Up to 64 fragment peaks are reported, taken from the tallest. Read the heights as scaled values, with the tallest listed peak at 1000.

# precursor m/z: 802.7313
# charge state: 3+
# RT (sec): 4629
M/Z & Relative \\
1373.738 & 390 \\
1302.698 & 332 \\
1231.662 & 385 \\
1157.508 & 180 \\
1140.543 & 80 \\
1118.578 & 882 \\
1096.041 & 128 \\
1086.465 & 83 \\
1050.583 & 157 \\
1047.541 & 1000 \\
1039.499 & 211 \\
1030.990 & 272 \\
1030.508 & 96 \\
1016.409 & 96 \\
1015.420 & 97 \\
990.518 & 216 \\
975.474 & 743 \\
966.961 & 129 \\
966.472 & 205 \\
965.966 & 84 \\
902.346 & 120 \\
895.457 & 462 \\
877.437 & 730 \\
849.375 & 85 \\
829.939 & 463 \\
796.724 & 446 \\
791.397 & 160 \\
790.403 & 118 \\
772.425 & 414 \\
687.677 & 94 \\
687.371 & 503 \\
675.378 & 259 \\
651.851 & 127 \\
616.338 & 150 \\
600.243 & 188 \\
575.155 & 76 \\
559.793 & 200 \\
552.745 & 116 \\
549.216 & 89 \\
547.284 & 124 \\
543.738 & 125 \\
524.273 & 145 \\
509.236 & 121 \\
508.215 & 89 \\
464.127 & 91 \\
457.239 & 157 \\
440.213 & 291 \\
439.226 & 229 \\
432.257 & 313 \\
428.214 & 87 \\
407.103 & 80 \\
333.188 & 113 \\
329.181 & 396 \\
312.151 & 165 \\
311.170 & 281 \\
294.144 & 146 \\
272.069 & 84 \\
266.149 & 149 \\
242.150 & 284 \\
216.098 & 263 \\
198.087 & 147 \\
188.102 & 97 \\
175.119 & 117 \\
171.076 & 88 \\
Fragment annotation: 175.12 -> y_1, 333.19 -> y_3, 432.26 -> y_4, 547.28 -> y_5, 675.38 -> y_6, 790.40 -> y_7, 877.44 -> y_8, 439.23 -> y_8++, 990.52 -> y_9, 1047.54 -> y_10, 524.27 -> y_10++, 1118.58 -> y_11, 559.79 -> y_11++, 1231.66 -> y_12, 616.34 -> y_12++, 1302.70 -> y_13, 651.85 -> y_13++, 1373.74 -> y_14, 687.37 -> y_14++, 772.43 -> y_16++, 829.94 -> y_17++, 895.46 -> y_18++, 975.47 -> y_19++, 1039.50 -> y_20++, 1096.04 -> y_21++, 216.10 -> b_2, 329.18 -> b_3, 457.24 -> b_4, 1030.51 -> y_10-NH3, 966.47 -> y_19-H2O++, 966.96 -> y_19-NH3++, 1030.99 -> y_20-NH3++, 198.09 -> b_2-H2O, 311.17 -> b_3-H2O, 312.15 -> b_3-NH3, 440.21 -> b_4-NH3, 600.24 -> b_5-NH3, 902.35 -> b_8-H2O, 1016.41 -> b_9-NH3, 1086.47 -> b_10-H2O, 1157.51 -> b_11-H2O, 188.10 -> a_2, 796.72 -> parent-H2O+++, 242.15 -> internal-LQ, 407.10 -> internal-C[Carbamidomethyl]MD, 464.13 -> internal-C[Carbamidomethyl]MDG
Shortlist: {"QSLQC[Carbamidomethyl]MDGIAALAGISDKDVASR": "99%"}
Modifications: carbamidomethylation on C5 | Molecular formula: C98H168N30O36S2 | Mass error: +1.7 ppm | Matched intensity: 87% | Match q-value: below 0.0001 | Protein: Elongation factor 1-delta (100117276, A0A7M7LIX1) | Observed mass: 2405.172 Da | Order taken from the database: Q1-S2, G8-I9, A21-S22

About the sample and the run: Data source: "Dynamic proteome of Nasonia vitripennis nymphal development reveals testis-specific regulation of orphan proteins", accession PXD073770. The origin of the sample is Nasonia vitripennis. The protein sample was treated with trypsin for digestion. The spectra were recorded on Q Exactive HF.